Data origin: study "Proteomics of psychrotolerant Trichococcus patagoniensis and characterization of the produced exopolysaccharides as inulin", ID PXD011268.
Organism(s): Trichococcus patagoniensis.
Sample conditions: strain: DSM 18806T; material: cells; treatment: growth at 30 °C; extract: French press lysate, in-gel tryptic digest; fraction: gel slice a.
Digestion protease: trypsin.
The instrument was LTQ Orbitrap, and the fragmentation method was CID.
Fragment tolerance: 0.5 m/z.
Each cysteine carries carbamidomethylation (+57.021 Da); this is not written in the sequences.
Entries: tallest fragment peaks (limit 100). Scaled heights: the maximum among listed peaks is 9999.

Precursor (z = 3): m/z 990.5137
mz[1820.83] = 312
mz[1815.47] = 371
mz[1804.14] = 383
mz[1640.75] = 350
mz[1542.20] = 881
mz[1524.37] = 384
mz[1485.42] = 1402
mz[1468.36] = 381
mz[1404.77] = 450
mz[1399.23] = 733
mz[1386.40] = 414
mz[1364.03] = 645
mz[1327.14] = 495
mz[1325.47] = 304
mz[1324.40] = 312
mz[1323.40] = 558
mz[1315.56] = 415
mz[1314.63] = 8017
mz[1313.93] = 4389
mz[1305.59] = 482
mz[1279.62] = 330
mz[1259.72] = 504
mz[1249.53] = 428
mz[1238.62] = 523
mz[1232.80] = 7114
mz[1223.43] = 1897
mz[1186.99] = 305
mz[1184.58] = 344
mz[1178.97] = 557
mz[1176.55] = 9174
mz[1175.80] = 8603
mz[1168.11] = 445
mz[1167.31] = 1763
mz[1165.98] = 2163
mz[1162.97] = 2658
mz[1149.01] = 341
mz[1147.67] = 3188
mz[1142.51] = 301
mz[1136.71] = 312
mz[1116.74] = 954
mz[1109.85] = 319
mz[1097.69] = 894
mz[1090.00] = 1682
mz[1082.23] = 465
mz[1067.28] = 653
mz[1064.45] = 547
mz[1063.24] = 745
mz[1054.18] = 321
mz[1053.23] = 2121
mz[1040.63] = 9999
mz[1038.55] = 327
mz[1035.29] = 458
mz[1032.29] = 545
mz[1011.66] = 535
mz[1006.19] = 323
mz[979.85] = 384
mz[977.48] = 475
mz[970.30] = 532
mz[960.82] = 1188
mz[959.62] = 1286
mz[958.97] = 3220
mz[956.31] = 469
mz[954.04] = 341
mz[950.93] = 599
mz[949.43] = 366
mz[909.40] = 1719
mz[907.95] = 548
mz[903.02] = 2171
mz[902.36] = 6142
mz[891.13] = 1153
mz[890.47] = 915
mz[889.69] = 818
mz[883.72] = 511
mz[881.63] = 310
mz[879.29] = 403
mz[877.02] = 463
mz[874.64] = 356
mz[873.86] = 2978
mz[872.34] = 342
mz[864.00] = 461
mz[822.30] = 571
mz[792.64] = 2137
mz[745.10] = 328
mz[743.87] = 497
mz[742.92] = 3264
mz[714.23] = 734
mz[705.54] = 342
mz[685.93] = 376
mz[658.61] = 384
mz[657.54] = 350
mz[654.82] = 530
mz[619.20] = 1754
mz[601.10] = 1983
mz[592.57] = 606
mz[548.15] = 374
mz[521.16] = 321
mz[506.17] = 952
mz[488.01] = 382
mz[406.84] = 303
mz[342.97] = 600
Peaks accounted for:
y10: 1063.24
y14²⁺: 742.92
y15²⁺ +V: 792.64
y16²⁺ +Y: 873.86
y17²⁺ +G: 902.36
y18²⁺ +I: 958.97
y19²⁺ +Y: 1040.63
y20²⁺ +V: 1090.00
y21²⁺ +D: 1147.67
y22²⁺ +G: 1176.55
y23²⁺ +L: 1232.80
y24²⁺ +Y: 1314.63
y25³⁺ +V: 909.40
y26²⁺ +A: 1399.23
b4: 342.97
b5 +Y: 506.17
b6 +L: 619.20
b9 +GDV: 890.47
b10 +Y: 1053.23
b12 +IG: 1223.43
b13 +Y: 1386.40
b14 +V: 1485.42
b5-H2O: 488.01
b9-H2O: 872.34
b10-H2O: 1035.29
b6-H2O or y11²⁺: 601.10
y22-H2O²⁺ or y22-NH3²⁺: 1167.31
b10 13C: 1054.18
Best hit: TAAVYLGDVYIGYVGQVHPATANAYDLK (confidence 99%)
Mods: none; Molecular formula: C137H205N33O41; Calculated monoisotopic mass: 2968.4971 Da; Matched intensity: 59%; Organism: Trichococcus patagoniensis; Order not fixed by the main ion series: T1-A2, G15-H18, P19-K28